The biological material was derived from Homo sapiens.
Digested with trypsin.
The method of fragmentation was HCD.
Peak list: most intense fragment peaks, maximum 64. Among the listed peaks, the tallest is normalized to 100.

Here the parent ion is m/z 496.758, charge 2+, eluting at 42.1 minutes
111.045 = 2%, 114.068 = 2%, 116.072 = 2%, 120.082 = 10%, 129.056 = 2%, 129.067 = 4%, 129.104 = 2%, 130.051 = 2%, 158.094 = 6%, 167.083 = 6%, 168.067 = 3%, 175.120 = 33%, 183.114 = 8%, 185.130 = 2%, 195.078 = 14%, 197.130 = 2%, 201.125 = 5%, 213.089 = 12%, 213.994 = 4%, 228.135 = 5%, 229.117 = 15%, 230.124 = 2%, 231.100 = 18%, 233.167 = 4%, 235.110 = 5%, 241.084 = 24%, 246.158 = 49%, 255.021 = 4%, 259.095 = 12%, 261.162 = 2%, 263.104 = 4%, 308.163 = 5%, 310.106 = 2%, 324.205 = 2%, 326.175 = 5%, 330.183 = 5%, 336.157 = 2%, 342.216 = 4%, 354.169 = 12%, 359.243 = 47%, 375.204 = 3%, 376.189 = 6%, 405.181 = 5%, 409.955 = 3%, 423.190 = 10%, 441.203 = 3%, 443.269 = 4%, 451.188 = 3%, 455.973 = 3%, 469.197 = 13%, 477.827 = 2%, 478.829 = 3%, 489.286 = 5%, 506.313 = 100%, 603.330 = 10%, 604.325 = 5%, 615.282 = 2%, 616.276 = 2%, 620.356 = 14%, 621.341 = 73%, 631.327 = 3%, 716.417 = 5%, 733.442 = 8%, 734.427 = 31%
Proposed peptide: EELN(deam)FLAR (0.99)
Mods: deamidation on N4
Theoretical neutral mass: 991.4975 Da
From protein: Protein OSCP1 (OSCP1, Q8WVF1)
Location: 294-301
Protein's organism: Homo sapiens
Observed mass: 991.501 Da
Residues whose order the peaks leave open: none
Peak assignments:
- y4, 506.313
- y5, 621.341
- y2, 246.158
- y3, 359.243
- y1, 175.120
- y6, 734.427
- b2-H2O, 241.084
- a2, 231.100
- b4-H2O, 469.197
- b2, 259.095
- b3-H2O, 354.169
- imm. F, 120.082
- internal-LN(deam)F, 376.189
- y1-NH3, 158.094
- y4-NH3, 489.286
- internal-N(deam)F-CO, 235.110
- y3-NH3, 342.216
- internal-FL-CO, 233.167
- internal-N(deam)F, 263.104
- internal-FL, 261.162
- internal-LA, 185.130